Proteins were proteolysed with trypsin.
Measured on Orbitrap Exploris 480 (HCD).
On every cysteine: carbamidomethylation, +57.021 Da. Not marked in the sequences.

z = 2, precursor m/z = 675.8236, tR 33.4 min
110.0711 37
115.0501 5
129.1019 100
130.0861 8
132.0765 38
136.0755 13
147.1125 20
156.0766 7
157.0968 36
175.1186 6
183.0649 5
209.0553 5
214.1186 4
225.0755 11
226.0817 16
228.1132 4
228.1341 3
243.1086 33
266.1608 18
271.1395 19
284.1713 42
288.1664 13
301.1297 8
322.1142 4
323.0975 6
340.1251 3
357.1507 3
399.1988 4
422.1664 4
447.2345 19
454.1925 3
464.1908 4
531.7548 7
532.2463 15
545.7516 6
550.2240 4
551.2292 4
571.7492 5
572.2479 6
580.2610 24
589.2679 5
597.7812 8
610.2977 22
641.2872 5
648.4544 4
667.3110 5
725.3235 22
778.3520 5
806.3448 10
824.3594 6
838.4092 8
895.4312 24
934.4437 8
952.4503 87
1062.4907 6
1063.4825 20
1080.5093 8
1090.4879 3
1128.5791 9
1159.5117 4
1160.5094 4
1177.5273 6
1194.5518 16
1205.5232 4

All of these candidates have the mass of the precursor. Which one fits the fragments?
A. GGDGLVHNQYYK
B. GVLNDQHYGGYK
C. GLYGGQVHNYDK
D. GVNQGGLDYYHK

D. Match counts for b and y ions: 2 for A, 4 for B, 1 for C and 14 for D.

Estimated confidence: 99%
Fragment annotation:
- a2, 129.1019
- y8, 952.4503
- y2, 284.1713
- imm. H, 110.0711
- b2, 157.0968
- internal NQ, 243.1086
- y7, 895.4312
- y5, 725.3235
- y4, 610.2977
- y1, 147.1125
- y9-NH3, 1063.4825
- b3, 271.1395
- y3, 447.2345
- y2-H2O, 266.1608
- y10, 1194.5518
- y9-NH3(2+), 532.2463
- imm. Y, 136.0755
- y9, 1080.5093
- y1-NH3, 130.0861
- y10(2+), 597.7812
- y8-H2O, 934.4437
- y6, 838.4092
- internal YH, 301.1297
- y9-H2O(2+), 531.7548
- y10-NH3, 1177.5273
- y9-H2O, 1062.4907
- internal GG, 115.0501
- y10-NH3(2+), 589.2679
- prec-NH3(2+), 667.3110
- internal VN, 214.1186
- internal YYH, 464.1908
- b4, 399.1988
- internal NQGG, 357.1507
- internal GGL, 228.1341